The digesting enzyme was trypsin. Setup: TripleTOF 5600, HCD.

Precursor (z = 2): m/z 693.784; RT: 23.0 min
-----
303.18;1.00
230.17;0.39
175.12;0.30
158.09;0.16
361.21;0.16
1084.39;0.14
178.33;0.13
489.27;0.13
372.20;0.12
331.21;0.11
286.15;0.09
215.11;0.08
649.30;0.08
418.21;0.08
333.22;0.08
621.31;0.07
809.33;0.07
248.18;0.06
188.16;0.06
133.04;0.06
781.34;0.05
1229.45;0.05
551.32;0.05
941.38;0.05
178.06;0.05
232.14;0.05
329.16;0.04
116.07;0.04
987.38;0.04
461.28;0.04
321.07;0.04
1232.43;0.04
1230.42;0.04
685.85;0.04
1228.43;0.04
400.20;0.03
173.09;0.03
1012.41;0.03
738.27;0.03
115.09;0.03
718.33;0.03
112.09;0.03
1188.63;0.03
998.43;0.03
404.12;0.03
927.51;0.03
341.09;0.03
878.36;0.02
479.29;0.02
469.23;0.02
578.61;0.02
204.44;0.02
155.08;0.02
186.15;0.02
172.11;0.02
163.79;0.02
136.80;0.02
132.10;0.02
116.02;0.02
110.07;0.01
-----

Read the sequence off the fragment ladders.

Precursor at m/z 693.784 and 2+, hence neutral mass 1385.553 Da.

From the C-terminus, the y series, with water plus one proton (19.018) as its origin:
y1 175.12: +156.10 = R
y2 232.14: +57.02 = G
y3 303.18: +71.04 = A
y4 418.21: +115.03 = D
y6 738.27: +320.06 = a mass that would fit C(+57.02) + C(+57.02)
MH+ minus the last y ion: 648.29 = an unresolved gap

b ladder as read from the N-terminus, with a proton (1.007) as the base:
b1 361.21: +360.20 = M with the terminal +229.16
b2 489.27: +128.06 = Q
b3 649.30: +160.03 = C(+57.02)
b4 809.33: +160.03 = C(+57.02)
b6 1084.39: +275.06 = a gap that may be C(+57.02) + D (this step gives no order)
Step from the final b ion to the whole peptide (MH+ - H2O): 284.16 = a gap that may be Q + R (this step gives no order)

Joining the ladders at b 809.33 and y 418.21: 160.03 = C(+57.02)

Matched to (tmt)-MQC(cam)C(cam)C(cam)DAGR, 1385.551 Da calc.

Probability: 0.99
Peaks accounted for: y(1) at 175.12 | y(2) at 232.14 | y(3) at 303.18 | y(4) at 418.21 | y(6) at 738.27 | b(1) at 361.21 | b(2) at 489.27 | b(3) at 649.30 | b(4) at 809.33 | b(6) at 1084.39 | y(1)-NH3 at 158.09 | y(2)-NH3 at 215.11 | y(3)-NH3 at 286.15 | y(4)-H2O at 400.20 | a(1) at 333.22 | a(2) at 461.28 | a(3) at 621.31 | a(4) at 781.34 | int(C(cam)C(cam)) at 321.07 | int(C(cam)DAG) at 404.12 | imm(R-NH3) at 112.09 | imm(C(cam)) at 133.04 | tag ion at 230.17